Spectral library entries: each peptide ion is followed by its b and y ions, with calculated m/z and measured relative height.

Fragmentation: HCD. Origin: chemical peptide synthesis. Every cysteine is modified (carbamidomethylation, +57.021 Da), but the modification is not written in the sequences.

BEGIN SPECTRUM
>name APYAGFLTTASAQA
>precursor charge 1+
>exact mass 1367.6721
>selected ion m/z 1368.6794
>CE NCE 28
m/z & INTENSITY & assignment \\
332.160 & 37 & b3 \\
403.198 & 19 & b4 \\
607.287 & 75 & b6 \\
720.372 & 100 & b7 \\
762.399 & 22 & y8 \\
821.419 & 52 & b8 \\
922.467 & 41 & b9 \\
993.504 & 31 & b10 \\
1080.536 & 30 & b11 \\
1151.573 & 29 & b12 \\
1279.632 & 55 & b13 \\
END SPECTRUM

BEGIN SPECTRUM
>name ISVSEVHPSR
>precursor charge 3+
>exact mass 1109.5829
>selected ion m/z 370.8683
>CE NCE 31
m/z & INTENSITY & assignment \\
175.119 & 47 & y1 \\
201.123 & 15 & b2 \\
248.635 & 24 & y4^2 \\
262.151 & 5 & y2 \\
298.169 & 14 & y5^2 \\
359.204 & 100 & y3 \\
362.690 & 5 & y6^2 \\
387.224 & 2 & b4 \\
406.206 & 58 & y7^2 \\
455.741 & 12 & y8^2 \\
496.263 & 63 & y4 \\
499.257 & 10 & y9^2 \\
595.331 & 35 & y5 \\
724.374 & 16 & y6 \\
811.406 & 74 & y7 \\
END SPECTRUM

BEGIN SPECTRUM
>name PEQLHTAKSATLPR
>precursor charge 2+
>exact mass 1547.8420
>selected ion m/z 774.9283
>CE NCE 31
m/z & INTENSITY & assignment \\
175.119 & 11 & y1 \\
227.103 & 19 & b2 \\
272.172 & 22 & y2 \\
355.161 & 93 & b3 \\
385.256 & 7 & y3 \\
468.245 & 36 & b4 \\
541.309 & 20 & y10^2 \\
557.341 & 9 & y5 \\
597.851 & 18 & y11^2 \\
605.304 & 37 & b5 \\
644.373 & 51 & y6 \\
661.881 & 55 & y12^2 \\
706.352 & 18 & b6 \\
726.402 & 31 & y13^2 \\
772.468 & 35 & y7 \\
777.389 & 14 & b7 \\
843.505 & 60 & y8 \\
905.484 & 10 & b8 \\
944.552 & 100 & y9 \\
1081.611 & 96 & y10 \\
1194.695 & 27 & y11 \\
1277.685 & 13 & b12 \\
1322.754 & 9 & y12 \\
END SPECTRUM

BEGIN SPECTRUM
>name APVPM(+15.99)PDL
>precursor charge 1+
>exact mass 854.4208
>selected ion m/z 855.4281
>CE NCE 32
m/z & INTENSITY & assignment \\
169.097 & 11 & b2 \\
247.129 & 4 & y2 \\
268.166 & 7 & b3 \\
344.182 & 100 & y3 \\
365.218 & 6 & b4 \\
491.217 & 10 & y4 \\
512.254 & 10 & b5 \\
588.270 & 60 & y5 \\
687.338 & 4 & y6 \\
END SPECTRUM

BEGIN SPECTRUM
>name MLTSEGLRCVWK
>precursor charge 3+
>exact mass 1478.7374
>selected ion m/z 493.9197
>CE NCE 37
m/z & INTENSITY & assignment \\
147.113 & 85 & y1 \\
245.132 & 35 & b2 \\
333.192 & 78 & y2 \\
346.180 & 5 & b3 \\
431.242 & 1 & y6^2 \\
432.261 & 5 & y3 \\
459.753 & 25 & y7^2 \\
524.274 & 18 & y8^2 \\
567.790 & 55 & y9^2 \\
574.284 & 1 & b10^2 \\
592.291 & 11 & y4 \\
618.314 & 100 & y10^2 \\
674.856 & 28 & y11^2 \\
732.360 & 3 & b7 \\
748.392 & 14 & y5 \\
861.476 & 8 & y6 \\
918.498 & 56 & y7 \\
1047.540 & 36 & y8 \\
1134.572 & 49 & y9 \\
1235.620 & 11 & y10 \\
END SPECTRUM

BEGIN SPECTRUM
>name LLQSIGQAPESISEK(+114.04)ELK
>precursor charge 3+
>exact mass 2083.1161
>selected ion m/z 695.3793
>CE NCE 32
m/z & INTENSITY & assignment \\
147.113 & 11 & y1 \\
227.175 & 34 & b2 \\
260.197 & 12 & y2 \\
355.234 & 17 & b3 \\
389.239 & 8 & y3 \\
442.266 & 13 & b4 \\
480.772 & 2 & y7^2 \\
524.288 & 1 & y8^2 \\
555.350 & 4 & b5 \\
612.372 & 3 & b6 \\
631.377 & 24 & y4 \\
637.335 & 83 & y10^2 \\
672.854 & 23 & y11^2 \\
740.430 & 5 & b7 \\
760.420 & 17 & y5 \\
765.394 & 9 & y13^2 \\
811.467 & 9 & b8 \\
821.936 & 4 & y14^2 \\
847.452 & 87 & y6 \\
848.449 & 25 & b15^2 \\
865.452 & 4 & y15^2 \\
929.481 & 3 & y16^2 \\
960.536 & 21 & y7 \\
1047.568 & 44 & y8 \\
1124.595 & 1 & b11 \\
1176.611 & 18 & y9 \\
1273.663 & 100 & y10 \\
1344.701 & 23 & y11 \\
1472.759 & 2 & y12 \\
1529.781 & 8 & y13 \\
1642.865 & 1 & y14 \\
END SPECTRUM

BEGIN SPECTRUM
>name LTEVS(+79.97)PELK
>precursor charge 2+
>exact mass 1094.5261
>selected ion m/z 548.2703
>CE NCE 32
m/z & INTENSITY & assignment \\
147.113 & 39 & y1 \\
215.139 & 83 & b2 \\
260.197 & 49 & y2 \\
344.182 & 8 & b3 \\
376.683 & 8 & y6^2 \\
486.292 & 100 & y4 \\
491.728 & 17 & y8^2 \\
653.291 & 32 & y5 \\
752.359 & 42 & y6 \\
881.402 & 27 & y7 \\
982.449 & 59 & y8 \\
END SPECTRUM

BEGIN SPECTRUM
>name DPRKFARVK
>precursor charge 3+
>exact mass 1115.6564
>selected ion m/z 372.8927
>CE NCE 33
m/z & INTENSITY & assignment \\
147.113 & 20 & y1 \\
310.698 & 40 & y5^2 \\
402.282 & 20 & y3 \\
452.796 & 40 & y7^2 \\
473.319 & 100 & y4 \\
501.322 & 40 & y8^2 \\
620.388 & 40 & y5 \\
END SPECTRUM

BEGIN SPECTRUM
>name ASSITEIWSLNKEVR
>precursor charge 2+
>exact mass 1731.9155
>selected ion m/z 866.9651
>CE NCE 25
m/z & INTENSITY & assignment \\
175.119 & 11 & y1 \\
246.108 & 5 & b3 \\
274.187 & 25 & y2 \\
359.193 & 4 & b4 \\
403.230 & 7 & y3 \\
460.240 & 7 & b5 \\
516.285 & 2 & y8^2 \\
531.325 & 5 & y4 \\
572.827 & 5 & y9^2 \\
589.283 & 17 & b6 \\
637.349 & 10 & y10^2 \\
645.368 & 17 & y5 \\
687.872 & 29 & y11^2 \\
702.367 & 18 & b7 \\
744.414 & 15 & y12^2 \\
758.452 & 17 & y6 \\
787.930 & 21 & y13^2 \\
831.446 & 4 & y14^2 \\
845.484 & 54 & y7 \\
888.446 & 6 & b8 \\
975.478 & 3 & b9 \\
1031.563 & 100 & y8 \\
1144.647 & 42 & y9 \\
1273.690 & 23 & y10 \\
1374.738 & 37 & y11 \\
1459.743 & 16 & b13 \\
1558.811 & 7 & b14 \\
END SPECTRUM

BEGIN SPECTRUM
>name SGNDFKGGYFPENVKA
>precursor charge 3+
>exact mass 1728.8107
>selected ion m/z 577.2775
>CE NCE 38
m/z & INTENSITY & assignment \\
145.061 & 30 & b2 \\
218.150 & 56 & y2 \\
259.104 & 9 & b3 \\
317.218 & 12 & y3 \\
325.151 & 3 & b6^2 \\
329.182 & 61 & y6^2 \\
374.131 & 27 & b4 \\
402.716 & 3 & y7^2 \\
431.261 & 25 & y4 \\
521.199 & 12 & b5 \\
560.304 & 22 & y5 \\
605.317 & 3 & y11^2 \\
649.294 & 5 & b6 \\
657.357 & 100 & y6 \\
678.851 & 2 & y12^2 \\
706.315 & 3 & b7 \\
763.337 & 20 & b8 \\
804.425 & 9 & y7 \\
926.400 & 30 & b9 \\
1073.469 & 3 & b10 \\
1081.531 & 9 & y10 \\
END SPECTRUM

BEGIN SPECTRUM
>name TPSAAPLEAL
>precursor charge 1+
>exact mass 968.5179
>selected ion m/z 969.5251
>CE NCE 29
m/z & INTENSITY & assignment \\
132.102 & 2 & y1 \\
199.108 & 3 & b2 \\
286.140 & 1 & b3 \\
332.182 & 6 & y3 \\
357.177 & 11 & b4 \\
428.214 & 42 & b5 \\
445.266 & 2 & y4 \\
525.267 & 4 & b6 \\
542.318 & 100 & y5 \\
613.356 & 15 & y6 \\
638.351 & 11 & b7 \\
684.393 & 1 & y7 \\
767.393 & 19 & b8 \\
838.430 & 14 & b9 \\
868.477 & 3 & y9 \\
END SPECTRUM

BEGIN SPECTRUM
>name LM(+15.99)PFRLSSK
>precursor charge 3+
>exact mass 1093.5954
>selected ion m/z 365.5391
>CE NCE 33
m/z & INTENSITY & assignment \\
147.113 & 50 & y1 \\
234.145 & 21 & y2 \\
261.127 & 13 & b2 \\
321.177 & 13 & y3 \\
369.219 & 11 & y6^2 \\
417.745 & 100 & y7^2 \\
434.261 & 8 & y4 \\
590.362 & 26 & y5 \\
737.430 & 92 & y6 \\
834.483 & 16 & y7 \\
END SPECTRUM

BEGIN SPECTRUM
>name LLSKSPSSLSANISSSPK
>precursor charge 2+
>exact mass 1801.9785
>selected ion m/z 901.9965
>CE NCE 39
m/z & INTENSITY & assignment \\
147.113 & 30 & y1 \\
227.175 & 52 & b2 \\
244.166 & 100 & y2 \\
314.207 & 20 & b3 \\
331.198 & 31 & y3 \\
418.230 & 28 & y4 \\
505.262 & 50 & y5 \\
529.334 & 55 & b5 \\
618.346 & 23 & y6 \\
732.389 & 32 & y7 \\
803.426 & 19 & y8 \\
890.458 & 57 & y9 \\
1003.542 & 11 & y10 \\
1090.574 & 25 & y11 \\
1177.606 & 19 & y12 \\
1274.659 & 95 & y13 \\
1361.691 & 30 & y14 \\
END SPECTRUM